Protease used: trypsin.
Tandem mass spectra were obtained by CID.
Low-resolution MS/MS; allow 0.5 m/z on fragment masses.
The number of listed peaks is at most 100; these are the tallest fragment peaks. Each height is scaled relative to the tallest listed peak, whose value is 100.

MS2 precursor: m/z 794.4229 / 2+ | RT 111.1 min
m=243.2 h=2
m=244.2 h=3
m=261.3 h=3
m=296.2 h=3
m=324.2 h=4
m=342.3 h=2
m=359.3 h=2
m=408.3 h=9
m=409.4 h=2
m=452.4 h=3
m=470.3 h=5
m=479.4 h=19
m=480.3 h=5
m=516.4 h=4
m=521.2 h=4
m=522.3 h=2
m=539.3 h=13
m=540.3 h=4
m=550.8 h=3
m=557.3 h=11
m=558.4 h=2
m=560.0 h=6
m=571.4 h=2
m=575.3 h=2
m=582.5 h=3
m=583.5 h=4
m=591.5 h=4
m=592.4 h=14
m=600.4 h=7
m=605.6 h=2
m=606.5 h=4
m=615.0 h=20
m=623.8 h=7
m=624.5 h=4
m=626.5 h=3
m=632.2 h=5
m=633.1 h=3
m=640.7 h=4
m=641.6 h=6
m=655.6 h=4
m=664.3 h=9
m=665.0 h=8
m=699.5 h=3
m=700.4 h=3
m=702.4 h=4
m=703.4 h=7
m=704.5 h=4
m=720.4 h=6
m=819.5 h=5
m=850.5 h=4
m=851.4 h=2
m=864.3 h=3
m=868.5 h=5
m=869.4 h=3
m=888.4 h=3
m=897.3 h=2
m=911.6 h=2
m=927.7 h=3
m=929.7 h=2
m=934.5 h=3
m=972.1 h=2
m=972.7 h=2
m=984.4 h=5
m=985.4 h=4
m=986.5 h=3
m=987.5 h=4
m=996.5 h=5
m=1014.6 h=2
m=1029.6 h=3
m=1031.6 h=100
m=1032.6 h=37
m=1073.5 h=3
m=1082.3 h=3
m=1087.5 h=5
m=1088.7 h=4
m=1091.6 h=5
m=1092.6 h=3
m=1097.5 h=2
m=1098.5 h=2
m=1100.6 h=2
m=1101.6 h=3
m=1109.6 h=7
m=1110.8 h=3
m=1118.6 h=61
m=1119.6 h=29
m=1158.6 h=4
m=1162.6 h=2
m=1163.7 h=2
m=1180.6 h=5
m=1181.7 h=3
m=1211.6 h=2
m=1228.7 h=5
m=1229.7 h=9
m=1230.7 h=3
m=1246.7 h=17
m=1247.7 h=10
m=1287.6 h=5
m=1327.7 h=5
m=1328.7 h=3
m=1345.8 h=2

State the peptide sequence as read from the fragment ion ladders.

Converting the precursor at m/z 794.4229 (2+) to neutral mass gives 1586.831 Da.

y ladder (C-terminus first), start = water + proton (19.018):
y2 261.3: +242.3 = a mass that would fit E + L/I, or K/Q + N
y3 408.3: +147.0 = F
y4 479.4: +71.1 = A
y5 592.4: +113.0 = L/I
y6 720.4: +128.0 = K/Q
y7 819.5: +99.1 = V
y8 934.5: +115.0 = D
y9 1031.6: +97.1 = P
y10 1118.6: +87.0 = S
y11 1246.7: +128.1 = K/Q
y12 1345.8: +99.1 = V
What is left from the last y ion to MH+: 242.0 = a mass that would fit E + L/I, or K/Q + N

b ions, from the N-terminus, starting at a proton (1.007):
b(n) 342.3: +341.3 = a gap, not read here
b(n) 470.3: +128.0 = K/Q
b(n) 557.3: +87.0 = S
b(n) 868.5: +311.2 = a gap, not read here
b(n) 996.5: +128.0 = K/Q
b(n) 1109.6: +113.1 = L/I
b(n) 1180.6: +71.0 = A
Beyond the last b ion, up to the whole peptide (MH+, less water): 389.2 = a gap, not read here

Combined: [242.0]V(K/Q)SPDV(K/Q)LAF[242.3]. These steps give only the mass of each gap. L is written for L/I.

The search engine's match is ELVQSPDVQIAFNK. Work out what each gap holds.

242.0 Da is EL, whose residues add up to 242.127.
242.3 Da is NK, whose residues add up to 242.138.
The whole peptide comes to 1586.830 Da, against 1586.831 measured.

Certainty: 99%
Peak annotations: 261.3 is y2, 324.2 is b3-H2O, 342.3 is b3, 408.3 is y3, 409.4 is y3 iso1, 452.4 is b4-H2O, 470.3 is b4, 479.4 is y4, 480.3 is y4 iso1, 539.3 is b5-H2O, 557.3 is b5, 558.4 is b5 iso1, 592.4 is y5, 615.0 is y11-H2O++, 664.3 is y12-H2O++, 703.4 is y6-NH3, 704.5 is y6-NH3 iso1, 720.4 is y6, 819.5 is y7, 850.5 is b8-H2O, 868.5 is b8, 869.4 is b8 iso1, 934.5 is y8, 996.5 is b9, 1014.6 is y9-NH3, 1031.6 is y9, 1032.6 is y9 iso1, 1091.6 is b10-H2O, 1100.6 is y10-H2O, 1101.6 is y10-NH3, 1109.6 is b10, 1110.8 is b10 iso1, 1118.6 is y10, 1119.6 is y10 iso1, 1162.6 is b11-H2O, 1163.7 is b11-NH3, 1180.6 is b11, 1181.7 is b11 iso1, 1228.7 is y11-H2O, 1229.7 is y11-NH3, 1230.7 is y11-NH3 iso1, 1246.7 is y11, 1247.7 is y11 iso1, 1345.8 is y12